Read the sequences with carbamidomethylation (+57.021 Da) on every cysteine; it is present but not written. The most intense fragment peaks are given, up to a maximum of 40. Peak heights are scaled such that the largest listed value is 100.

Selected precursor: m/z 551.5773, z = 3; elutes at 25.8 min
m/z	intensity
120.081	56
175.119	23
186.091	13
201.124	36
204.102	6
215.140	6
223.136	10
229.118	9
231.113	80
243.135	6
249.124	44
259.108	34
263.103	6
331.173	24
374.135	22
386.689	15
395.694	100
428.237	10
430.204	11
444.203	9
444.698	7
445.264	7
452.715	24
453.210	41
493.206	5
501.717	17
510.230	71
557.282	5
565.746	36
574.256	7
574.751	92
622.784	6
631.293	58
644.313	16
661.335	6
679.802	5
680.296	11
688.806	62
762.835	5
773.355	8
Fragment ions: 175.119: y1+ | 445.264: y3+ | 223.136: y3++ | 661.335: y5+ | 331.173: y5++ | 395.694: y6++ | 453.210: y7++ | 510.230: y8++ | 574.751: y9++ | 631.293: y10++ | 688.806: y11++ | 428.237: y3-NH3+ | 557.282: y4-NH3+ | 644.313: y5-NH3+ | 773.355: y6-NH3+ | 386.689: y6-H2O++ | 444.203: y7-H2O++ | 444.698: y7-NH3++ | 501.717: y8-NH3++ | 565.746: y9-H2O++ | 622.784: y10-NH3++ | 679.802: y11-H2O++ | 680.296: y11-NH3++ | 259.108: b2-H2O+ | 374.135: b3-H2O+ | 249.124: a2+ | 201.124: internal-DL-CO | 215.140: internal-LE-CO | 229.118: internal-DL | 243.135: internal-LE | 263.103: internal-FD | 120.081: imm F
Best candidate: EFDLENN(deam)ESENRR
Confidence: 0.60
Not ruled out: EFDLEN(deam)NESENRR, 0.40
Same sequence; the site is what is uncertain.
Precursor neutral mass: 1651.710 Da

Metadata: The protein sample was treated with trypsin for digestion. MS2 fragmentation method: HCD.